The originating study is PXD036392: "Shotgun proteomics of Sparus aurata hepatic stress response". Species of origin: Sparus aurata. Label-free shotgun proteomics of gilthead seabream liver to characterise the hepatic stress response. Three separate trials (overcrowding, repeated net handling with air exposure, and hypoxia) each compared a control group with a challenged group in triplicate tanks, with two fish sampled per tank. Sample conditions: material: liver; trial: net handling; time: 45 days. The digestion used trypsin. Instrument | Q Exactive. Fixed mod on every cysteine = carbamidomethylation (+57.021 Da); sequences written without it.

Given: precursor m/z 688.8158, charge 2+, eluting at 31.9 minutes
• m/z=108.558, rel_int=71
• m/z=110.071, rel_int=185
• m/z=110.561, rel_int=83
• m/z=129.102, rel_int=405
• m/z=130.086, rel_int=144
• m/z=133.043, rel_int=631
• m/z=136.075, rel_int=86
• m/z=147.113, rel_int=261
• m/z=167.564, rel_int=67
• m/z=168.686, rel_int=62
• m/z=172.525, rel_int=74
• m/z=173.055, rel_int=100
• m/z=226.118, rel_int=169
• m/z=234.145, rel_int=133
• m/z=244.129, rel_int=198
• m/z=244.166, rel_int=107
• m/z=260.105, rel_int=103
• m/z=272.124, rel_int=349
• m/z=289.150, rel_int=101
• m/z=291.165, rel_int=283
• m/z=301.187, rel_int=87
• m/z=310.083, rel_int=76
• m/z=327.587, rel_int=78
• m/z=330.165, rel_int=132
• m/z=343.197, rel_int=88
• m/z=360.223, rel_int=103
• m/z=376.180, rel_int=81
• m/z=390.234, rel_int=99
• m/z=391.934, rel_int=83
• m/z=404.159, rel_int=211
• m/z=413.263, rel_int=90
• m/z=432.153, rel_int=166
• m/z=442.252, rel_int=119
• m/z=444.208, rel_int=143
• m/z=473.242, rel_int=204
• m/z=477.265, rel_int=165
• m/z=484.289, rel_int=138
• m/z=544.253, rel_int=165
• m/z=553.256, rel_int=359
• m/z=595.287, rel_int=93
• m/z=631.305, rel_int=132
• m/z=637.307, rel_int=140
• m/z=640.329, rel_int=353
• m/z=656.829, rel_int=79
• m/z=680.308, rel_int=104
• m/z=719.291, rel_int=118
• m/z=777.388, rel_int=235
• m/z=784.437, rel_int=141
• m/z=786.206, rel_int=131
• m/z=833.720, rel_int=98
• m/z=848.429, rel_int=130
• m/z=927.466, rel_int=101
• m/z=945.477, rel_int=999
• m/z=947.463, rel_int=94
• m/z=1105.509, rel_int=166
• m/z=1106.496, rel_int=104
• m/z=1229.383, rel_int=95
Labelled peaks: 110.071 -> immonium H | 129.102 -> y1-H2O | 130.086 -> y1-NH3 | 133.043 -> immonium C(cam) | 136.075 -> immonium Y | 147.113 -> y1 | 173.055 -> b2 | 234.145 -> y2 | 244.129 -> a3 | 260.105 -> internal VC | 272.124 -> b3 | 291.165 -> y3 | 390.234 -> y4 | 404.159 -> a4 | 432.153 -> b4 | 473.242 -> y9++ | 477.265 -> y5 | 544.253 -> y10-H2O++ | 553.256 -> y10++ | 631.305 -> y12++ | 640.329 -> y6 | 680.308 -> p-NH3++ | 719.291 -> b7-H2O | 777.388 -> y7 | 848.429 -> y8 | 927.466 -> y9-H2O | 945.477 -> y9 | 1105.509 -> y10
Best match: N(+0.98)GVCPAHYSVGSK (confident, 99%)
Modified residues: deamidation on N1; Formula: C58H89N17O20S; Theoretical neutral mass: 1375.6191 Da; Precursor error: -1.5 ppm; Explained intensity: 69%; Bond coverage: 12 of 12; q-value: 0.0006; Protein's organism: Sparus aurata; Precursor neutral mass: 1375.617 Da; Order not shown by the fragments: none